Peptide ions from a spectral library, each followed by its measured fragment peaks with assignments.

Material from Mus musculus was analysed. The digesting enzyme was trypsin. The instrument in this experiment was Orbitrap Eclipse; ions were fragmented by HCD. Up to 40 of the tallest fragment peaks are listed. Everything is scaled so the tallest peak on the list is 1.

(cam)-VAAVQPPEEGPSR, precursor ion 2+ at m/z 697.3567
ion 110.071: 0.06
ion 129.102: 0.50 (a1)
ion 136.075: 0.10
ion 143.117: 0.07 (int(AV-CO))
ion 171.113: 0.08 (int(AV))
ion 175.119: 0.07 (y1)
ion 178.053: 0.10
ion 181.657: 0.11
ion 200.139: 0.33 (a2)
ion 210.025: 0.13
ion 228.134: 0.56 (b2)
ion 242.150: 0.07 (int(AAV))
ion 299.171: 0.65 (b3)
ion 386.184: 0.05 (y7++)
ion 398.239: 0.08 (b4)
ion 416.225: 0.14 (y4)
ion 434.712: 0.13 (y8++)
ion 489.730: 0.05 (y9-H2O++)
ion 545.266: 0.06 (y5)
ion 573.394: 0.06
ion 597.185: 0.07
ion 598.444: 0.05
ion 603.813: 0.13
ion 617.978: 0.06
ion 636.238: 0.06
ion 636.442: 0.09
ion 651.849: 0.08
ion 655.182: 0.06
ion 681.900: 0.06
ion 771.354: 0.09
ion 851.388: 0.08 (y8-NH3)
ion 868.415: 1.00 (y8)
ion 868.606: 0.06
ion 925.436: 0.12
ion 978.472: 0.06
ion 979.448: 0.15 (y9-NH3)
ion 996.473: 0.19 (y9)
ion 1095.543: 0.15 (y10)
ion 1166.580: 0.27 (y11)
ion 1237.605: 0.06 (y12)
Conf.: strong